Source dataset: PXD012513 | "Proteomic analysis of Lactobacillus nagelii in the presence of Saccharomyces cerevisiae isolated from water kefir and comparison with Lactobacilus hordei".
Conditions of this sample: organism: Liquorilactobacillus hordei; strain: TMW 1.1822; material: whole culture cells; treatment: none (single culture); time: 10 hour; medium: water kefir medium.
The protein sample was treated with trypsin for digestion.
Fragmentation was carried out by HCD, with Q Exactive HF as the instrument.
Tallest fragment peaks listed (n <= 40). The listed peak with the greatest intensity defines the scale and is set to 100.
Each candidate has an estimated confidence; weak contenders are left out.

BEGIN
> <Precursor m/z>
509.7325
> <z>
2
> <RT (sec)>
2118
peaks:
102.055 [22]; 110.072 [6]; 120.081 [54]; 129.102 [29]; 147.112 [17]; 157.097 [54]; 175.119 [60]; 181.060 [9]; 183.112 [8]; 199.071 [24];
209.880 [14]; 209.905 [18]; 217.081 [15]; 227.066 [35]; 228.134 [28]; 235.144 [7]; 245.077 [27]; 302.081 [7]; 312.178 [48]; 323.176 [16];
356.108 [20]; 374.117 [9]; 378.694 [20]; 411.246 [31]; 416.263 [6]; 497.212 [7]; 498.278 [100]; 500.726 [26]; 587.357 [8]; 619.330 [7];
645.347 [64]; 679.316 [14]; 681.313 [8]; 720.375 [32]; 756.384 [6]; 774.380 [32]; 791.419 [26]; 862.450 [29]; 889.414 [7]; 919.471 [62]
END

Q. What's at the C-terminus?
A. That is arginine (R).

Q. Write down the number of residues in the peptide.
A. The peptide has 8 residues.

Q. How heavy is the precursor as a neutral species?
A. The value is 1017.450 Da, the product of (m/z − 1.00728) and 2.

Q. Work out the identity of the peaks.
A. {"y(1)+ +R": 175.119, "y(2)+ +H": 312.178, "y(3)+ +V": 411.246, "y(4)+ +S": 498.278, "y(5)+ +F": 645.347, "y(5)++": 323.176, "y(7)+ +DE": 889.414, "b(2)+ +ED": 245.077, "b(3)+ +E": 374.117, "y(6)-H2O+": 756.384, "y(6)-H2O++": 378.694, "b(2)-H2O+": 227.066, "b(3)-H2O+": 356.108, "a(1)+": 102.055, "a(2)+": 217.081, "p-H2O++": 500.726, "Imm-H": 110.072, "Imm-F": 120.081}

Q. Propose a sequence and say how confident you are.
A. EDEFSVHR, 99%
Likely interfering peptide: VGAATETELK, charge 2, m/z 509.77; its peaks: y(1)+ 147.112, b(2)+ 157.097, b(3)+ 228.134, y(5)+ 619.330, y(6)+ 720.375, y(7)+ 791.419, y(8)+ 862.450, y(9)+ 919.471